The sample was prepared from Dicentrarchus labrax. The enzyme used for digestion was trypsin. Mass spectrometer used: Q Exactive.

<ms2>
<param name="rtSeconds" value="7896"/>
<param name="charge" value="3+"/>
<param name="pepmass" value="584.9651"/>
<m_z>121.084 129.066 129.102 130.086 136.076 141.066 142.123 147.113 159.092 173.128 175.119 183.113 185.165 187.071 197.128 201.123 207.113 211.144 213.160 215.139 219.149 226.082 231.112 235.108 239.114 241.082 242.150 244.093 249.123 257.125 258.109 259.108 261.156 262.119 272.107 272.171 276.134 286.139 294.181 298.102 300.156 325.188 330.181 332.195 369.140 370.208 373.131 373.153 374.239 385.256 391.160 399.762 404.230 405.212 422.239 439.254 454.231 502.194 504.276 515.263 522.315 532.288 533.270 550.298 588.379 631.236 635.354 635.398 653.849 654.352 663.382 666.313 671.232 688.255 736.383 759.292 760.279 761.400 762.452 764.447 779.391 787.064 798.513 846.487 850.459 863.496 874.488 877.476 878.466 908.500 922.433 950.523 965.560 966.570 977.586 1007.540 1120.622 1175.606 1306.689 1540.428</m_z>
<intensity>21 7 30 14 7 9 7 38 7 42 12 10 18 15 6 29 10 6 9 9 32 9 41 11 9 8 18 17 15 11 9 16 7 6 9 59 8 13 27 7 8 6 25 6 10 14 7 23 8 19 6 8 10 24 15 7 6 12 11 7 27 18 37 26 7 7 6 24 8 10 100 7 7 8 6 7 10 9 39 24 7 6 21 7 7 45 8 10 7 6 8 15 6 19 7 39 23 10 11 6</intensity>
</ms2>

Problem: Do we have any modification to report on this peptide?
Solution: Modifications to report: none.

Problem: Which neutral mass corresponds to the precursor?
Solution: Neutral mass = 3 × (m/z − 1.00728) = 1751.873 Da.

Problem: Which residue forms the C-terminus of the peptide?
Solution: Lysine (K)

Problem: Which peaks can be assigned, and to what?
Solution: y(1) 147.113; y(2) 294.181; y(3) 422.239; y(4) 550.298; y(5) 663.382; y(5)++ 332.195; y(6) 762.452; y(7) 863.496; b(3) 391.160; y(1)-H2O 129.102; y(1)-NH3 130.086; y(3)-H2O 404.230; y(3)-NH3 405.212; y(4)-H2O 532.288; y(4)-NH3 533.270; b(2)-H2O 259.108; b(3)-H2O 373.153; b(4)-H2O 502.194; b(5)-H2O 631.236; b(6)-H2O 688.255; b(7)-H2O 759.292; b(7)-NH3 760.279; a(2) 249.123; internal-GAL 242.150; internal-EGA 258.109; internal-LQQ 370.208

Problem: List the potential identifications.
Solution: EFNEEGALTVLQQFK (confidence 99%)

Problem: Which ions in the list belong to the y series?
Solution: y1, y2, y3, y4, y5, y6 and y7.

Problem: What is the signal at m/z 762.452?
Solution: Identity of m/z 762.452: y(6) - the last 6 residues (VLQQFK), charge 1+.

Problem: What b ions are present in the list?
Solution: b3.

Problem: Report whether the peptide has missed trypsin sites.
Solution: It has none.